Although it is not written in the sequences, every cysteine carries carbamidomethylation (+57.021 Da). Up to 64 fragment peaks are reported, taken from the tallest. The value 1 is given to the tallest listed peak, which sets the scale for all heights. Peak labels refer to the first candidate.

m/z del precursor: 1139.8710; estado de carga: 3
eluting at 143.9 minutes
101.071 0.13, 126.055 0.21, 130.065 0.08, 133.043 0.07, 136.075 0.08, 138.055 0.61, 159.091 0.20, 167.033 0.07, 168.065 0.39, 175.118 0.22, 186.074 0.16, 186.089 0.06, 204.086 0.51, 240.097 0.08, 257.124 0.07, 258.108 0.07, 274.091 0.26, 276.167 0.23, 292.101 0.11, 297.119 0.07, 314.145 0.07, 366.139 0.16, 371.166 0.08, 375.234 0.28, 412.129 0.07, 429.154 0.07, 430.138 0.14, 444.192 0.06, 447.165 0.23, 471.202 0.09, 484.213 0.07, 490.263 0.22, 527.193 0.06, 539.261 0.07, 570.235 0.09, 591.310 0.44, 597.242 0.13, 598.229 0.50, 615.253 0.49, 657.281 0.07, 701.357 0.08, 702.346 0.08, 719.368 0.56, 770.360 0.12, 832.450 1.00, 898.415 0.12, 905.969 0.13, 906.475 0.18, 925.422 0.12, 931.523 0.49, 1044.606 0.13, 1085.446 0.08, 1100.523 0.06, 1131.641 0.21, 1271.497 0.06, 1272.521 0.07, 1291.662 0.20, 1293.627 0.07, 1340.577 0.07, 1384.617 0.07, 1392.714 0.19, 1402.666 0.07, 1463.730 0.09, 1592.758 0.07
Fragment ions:
101.071 Q immonium
133.043 C(cam) immonium
159.091 W immonium
175.118 y(1)
186.089 int. QG
240.097 int. QE-H2O
257.124 int. QQ
258.108 int. QE
276.167 y(2)
314.145 int. QQG
375.234 y(3)
429.154 b(5)-H2O
430.138 b(5)-NH3
447.165 b(5)
471.202 int. PGGVC
490.263 y(4)
527.193 b(6)-NH3
591.310 y(5)
597.242 b(7)-H2O
598.229 b(7)-NH3
615.253 b(7)
657.281 int. PGGVCW
701.357 y(6)-H2O
702.346 y(6)-NH3
719.368 y(6)
832.450 y(7)
925.422 b(11)
931.523 y(8)
1044.606 y(9)
1085.446 b(12)
1131.641 y(10)
1291.662 y(11)
1384.617 b(14)
1392.714 y(12)
1463.730 y(13)
Candidates: {"MGSGNPAPGGVCWLQQGQEATCSLVLQTDVTR": 0.99}
PTMs: only the fixed ones
Calculated mass: 3416.5911 Da
Precursor mass error: +0.0 ppm
Bond coverage: 18 of 31
Protein match: Follistatin-related protein 3 (FSTL3, O95633)
Residues: 27-58
Order not fixed by the main ion series: M1-N5, P6-A7, P8-V11, W13-L14, Q15-E19

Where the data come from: This sample is of Homo sapiens origin. Which fragmentation method? HCD.